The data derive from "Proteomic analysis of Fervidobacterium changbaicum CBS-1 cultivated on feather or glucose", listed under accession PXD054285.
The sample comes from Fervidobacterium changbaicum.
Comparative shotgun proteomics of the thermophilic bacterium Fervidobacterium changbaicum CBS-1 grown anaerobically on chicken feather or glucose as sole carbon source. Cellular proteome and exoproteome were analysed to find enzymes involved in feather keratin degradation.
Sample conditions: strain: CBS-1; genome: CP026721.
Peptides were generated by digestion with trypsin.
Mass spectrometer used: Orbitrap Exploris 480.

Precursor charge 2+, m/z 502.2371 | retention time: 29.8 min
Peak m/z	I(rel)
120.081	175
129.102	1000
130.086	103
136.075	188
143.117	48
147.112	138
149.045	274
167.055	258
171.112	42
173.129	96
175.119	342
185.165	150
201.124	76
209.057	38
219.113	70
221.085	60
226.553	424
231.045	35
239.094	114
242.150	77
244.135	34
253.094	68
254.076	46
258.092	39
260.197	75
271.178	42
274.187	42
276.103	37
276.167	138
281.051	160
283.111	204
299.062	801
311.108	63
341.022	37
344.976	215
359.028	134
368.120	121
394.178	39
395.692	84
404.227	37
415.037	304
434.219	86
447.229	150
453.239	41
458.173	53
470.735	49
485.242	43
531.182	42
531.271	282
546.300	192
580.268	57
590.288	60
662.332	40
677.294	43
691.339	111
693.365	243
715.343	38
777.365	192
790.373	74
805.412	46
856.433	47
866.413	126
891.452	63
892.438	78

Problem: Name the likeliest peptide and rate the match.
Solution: M[+15.9949]YFVSGQR
Conf.: 0.99
Also possible: nothing close

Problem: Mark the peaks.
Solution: 175.119 is y1+ +R; 447.229 is y4+ +SGQ; 546.300 is y5+ +V; 693.365 is y6+ +F; 856.433 is y7+ +Y; 311.108 is b2+ +M[+15.9949]Y; 458.173 is b3+ +F; 394.178 is b3-CH4SO+; 283.111 is a2+; 120.081 is imm(F); 136.075 is imm(Y)
Likely co-fragmented peptide: LSITADQTR (2+), giving 201.124 is b2+; 276.167 is y2+; 404.227 is y3+; 590.288 is y5+; 691.339 is y6+; 891.452 is y8+